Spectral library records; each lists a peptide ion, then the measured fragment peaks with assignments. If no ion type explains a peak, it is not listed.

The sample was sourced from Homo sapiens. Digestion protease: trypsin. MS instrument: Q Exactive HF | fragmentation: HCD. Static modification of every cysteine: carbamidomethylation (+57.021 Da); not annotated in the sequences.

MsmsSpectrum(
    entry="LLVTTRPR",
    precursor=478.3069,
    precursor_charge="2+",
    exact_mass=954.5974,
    mz=np.array([175.119, 185.165, 199.180, 201.123, 213.160, 227.175, 255.145, 272.172, 315.688, 326.244, 365.222, 421.764, 458.272, 469.301, 512.293, 529.320, 612.357, 613.341, 630.368, 684.440, 711.426, 712.409, 729.436, 781.491, 825.494, 842.521]),
    rel_int=np.array([17, 6, 100, 4, 4, 70, 7, 31, 9, 5, 44, 51, 3, 14, 11, 11, 4, 41, 46, 7, 5, 55, 56, 4, 13, 11]),
    assignment=["y1", "int(LV-28)", "a2", "int(VT)", "int(LV)", "b2", "y2-17", "y2", "y5(2+)", "b3", "y6(2+)", "y7(2+)", "int(VTTR)", "parent-18(2+)", "y4-17", "y4", "y5-18", "y5-17", "y5", "b6", "y6-18", "y6-17", "y6", "b7", "y7-17", "y7"]
)
Reliability: very strong